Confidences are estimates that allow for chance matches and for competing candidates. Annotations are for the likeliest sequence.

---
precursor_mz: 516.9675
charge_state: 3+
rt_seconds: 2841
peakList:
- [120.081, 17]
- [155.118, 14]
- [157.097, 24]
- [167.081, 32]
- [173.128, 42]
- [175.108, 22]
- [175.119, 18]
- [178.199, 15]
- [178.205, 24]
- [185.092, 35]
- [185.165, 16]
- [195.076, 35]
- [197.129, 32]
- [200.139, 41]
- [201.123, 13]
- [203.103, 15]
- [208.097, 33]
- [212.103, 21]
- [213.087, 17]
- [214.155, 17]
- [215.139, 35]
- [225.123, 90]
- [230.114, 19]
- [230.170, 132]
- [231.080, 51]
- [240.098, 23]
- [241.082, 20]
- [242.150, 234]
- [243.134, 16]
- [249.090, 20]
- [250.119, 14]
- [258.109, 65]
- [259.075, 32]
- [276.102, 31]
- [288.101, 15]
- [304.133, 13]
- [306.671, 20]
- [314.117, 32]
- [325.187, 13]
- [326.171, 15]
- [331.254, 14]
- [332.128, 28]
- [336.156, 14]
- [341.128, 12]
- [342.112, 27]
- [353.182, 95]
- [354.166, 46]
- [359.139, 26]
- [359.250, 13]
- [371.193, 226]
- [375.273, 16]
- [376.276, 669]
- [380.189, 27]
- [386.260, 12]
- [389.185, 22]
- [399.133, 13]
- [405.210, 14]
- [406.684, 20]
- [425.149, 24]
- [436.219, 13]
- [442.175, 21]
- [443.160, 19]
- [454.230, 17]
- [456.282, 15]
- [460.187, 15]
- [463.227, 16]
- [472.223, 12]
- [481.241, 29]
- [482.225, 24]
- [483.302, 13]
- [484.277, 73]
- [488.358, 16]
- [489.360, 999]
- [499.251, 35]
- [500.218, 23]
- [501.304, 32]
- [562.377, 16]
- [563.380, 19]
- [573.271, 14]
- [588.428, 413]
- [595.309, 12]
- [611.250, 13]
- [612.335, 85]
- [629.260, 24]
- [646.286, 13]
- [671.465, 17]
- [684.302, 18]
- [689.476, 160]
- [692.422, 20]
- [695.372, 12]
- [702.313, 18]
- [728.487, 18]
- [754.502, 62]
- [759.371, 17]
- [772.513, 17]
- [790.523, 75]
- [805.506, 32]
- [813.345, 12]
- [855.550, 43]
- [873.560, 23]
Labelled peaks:
376.276 y1
489.360 y2
588.428 y3
689.476 y4
790.523 y5
242.150 b2
371.193 b3
484.277 b4
612.335 b5
759.371 b6
359.250 y1-NH3
671.465 y4-H2O
772.513 y5-H2O
873.560 y6-CH4SO
225.123 b2-NH3
353.182 b3-H2O
354.166 b3-NH3
595.309 b5-NH3
695.372 b6-CH4SO
214.155 a2
456.282 a4
173.128 internal TV-CO
175.108 internal TT-CO
185.092 internal TT-H2O
201.123 internal TV
203.103 internal TT
215.139 internal EL-CO
230.114 internal QE-CO
231.080 internal M[Oxidation]T-H2O
240.098 internal QE-H2O
243.134 internal EL
249.090 internal M[Oxidation]T
258.109 internal QE
276.102 internal QM[Oxidation]
389.185 internal LQM[Oxidation]
499.251 internal QELQ
230.170 whole tag
Suggested sequence: IQELQM[Oxidation]TTVLK[TMT6plex] (confident)
Formula: C65[13C]4H122N15[15N]O21S
Precursor mass error: +0.7 ppm
Bonds covered: 9 of 10
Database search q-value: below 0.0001
From protein: Threonine synthase-like 2 (Thnsl2, Q80W22)
Protein positions: 173-183
Species: Mus musculus
Observed mass: 1547.881 Da
Stretches of unproven order: I1-Q2

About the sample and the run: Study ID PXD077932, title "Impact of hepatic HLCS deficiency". Sampled organism(s): Mus musculus. Sample conditions: run type: fraction series; material: liver; genotype: Hlcs floxed; time: 24 h fasted; tmt mix: eGFP-injected control and iCre-injected Hlcs liver knockout; fraction: 15. The protease used was trypsin. Instrument and fragmentation method: Orbitrap Fusion Lumos, HCD.